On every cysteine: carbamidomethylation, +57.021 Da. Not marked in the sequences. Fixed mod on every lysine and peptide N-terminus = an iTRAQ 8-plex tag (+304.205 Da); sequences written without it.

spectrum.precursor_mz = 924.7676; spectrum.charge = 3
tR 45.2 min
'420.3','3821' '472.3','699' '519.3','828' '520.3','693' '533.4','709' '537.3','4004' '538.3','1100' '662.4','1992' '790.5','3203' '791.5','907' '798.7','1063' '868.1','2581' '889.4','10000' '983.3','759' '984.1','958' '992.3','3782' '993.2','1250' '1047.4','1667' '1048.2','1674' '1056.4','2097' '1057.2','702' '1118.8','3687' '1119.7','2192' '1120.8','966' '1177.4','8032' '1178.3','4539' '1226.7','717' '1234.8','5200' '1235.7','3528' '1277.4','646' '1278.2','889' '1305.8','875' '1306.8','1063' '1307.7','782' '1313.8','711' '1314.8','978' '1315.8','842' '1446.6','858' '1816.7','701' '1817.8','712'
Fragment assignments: y4 at 537.3 | y11 at 1306.8 | y16++ at 992.3 | y17++ at 1056.4 | b1 at 420.3 | b2 at 533.4 | b3 at 662.4 | b4 at 790.5 | b10++ at 798.7 | b16++ at 1118.8 | y4-H2O at 519.3 | y17-H2O++ or y17-NH3++ at 1047.4 | y19++ or y10 at 1177.4 | y4 M+1 at 538.3 | b4 M+1 at 791.5 | y11 M+1 at 1307.7
Interpretation: DLEQPPYRYESSSYTDQFSR (fairly high, 90%)
Mods: only the fixed ones
Molecular formula: C115[13C]7H178N31[15N]O42
Calculated mass: 2771.2982 Da
Backbone bonds with an ion: 7 of 19
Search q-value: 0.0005
Measured neutral mass: 2771.281 Da
Order not fixed by the main ion series: P5-Y9, S11-D16, Q17-R20

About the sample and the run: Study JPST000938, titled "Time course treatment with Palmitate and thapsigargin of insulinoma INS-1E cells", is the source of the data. The origin of the sample is Rattus rattus. Sample conditions: material: INS-1E insulinoma cells; strain: INS-1E. Digestion protease: trypsin. Fragmentation by CID; spectra measured on LTQ Orbitrap Velos. Fragment m/z values are accurate only to about 0.5.